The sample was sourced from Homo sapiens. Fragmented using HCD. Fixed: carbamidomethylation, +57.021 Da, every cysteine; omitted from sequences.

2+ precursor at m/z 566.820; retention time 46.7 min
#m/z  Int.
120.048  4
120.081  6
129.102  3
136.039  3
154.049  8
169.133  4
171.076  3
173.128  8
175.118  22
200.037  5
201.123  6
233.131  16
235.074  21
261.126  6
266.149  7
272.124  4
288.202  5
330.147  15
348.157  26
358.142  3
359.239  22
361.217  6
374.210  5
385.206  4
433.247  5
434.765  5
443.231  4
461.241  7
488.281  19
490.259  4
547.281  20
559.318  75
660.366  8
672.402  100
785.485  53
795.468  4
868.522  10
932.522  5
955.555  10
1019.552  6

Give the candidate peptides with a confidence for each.
ISM(ox)ILAEAIR
Assignment confidence: 0.99
Competing matches: none close

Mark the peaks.
y(1) at 175.118, y(2) at 288.202, y(3) at 359.239, y(4) at 488.281, y(5) at 559.318, y(6) at 672.402, y(7) at 785.485, y(8) at 932.522, y(9) at 1019.552, b(2) at 201.123, b(3) at 348.157, b(4) at 461.241, y(8)-CH4SO at 868.522, y(9)-CH4SO at 955.555, b(3)-H2O at 330.147, b(4)-H2O at 443.231, a(2) at 173.128, a(4) at 433.247, internal M(ox)I-CO at 233.131, internal SM(ox) at 235.074, internal M(ox)I at 261.126, internal AEA at 272.124, internal M(ox)IL at 374.210, internal LAEA at 385.206

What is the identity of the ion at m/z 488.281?
The peak at m/z 488.281 is y(4): the last 4 residues (EAIR), charge 1+.

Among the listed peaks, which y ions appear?
y1, y2, y3, y4, y5, y6, y7, y8 and y9.

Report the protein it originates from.
Ribose-phosphate pyrophosphokinase 1 (PRPS1, P60891), residues 292 to 301 (other genes whose proteins hold it: 2).

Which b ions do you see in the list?
b2, b3 and b4.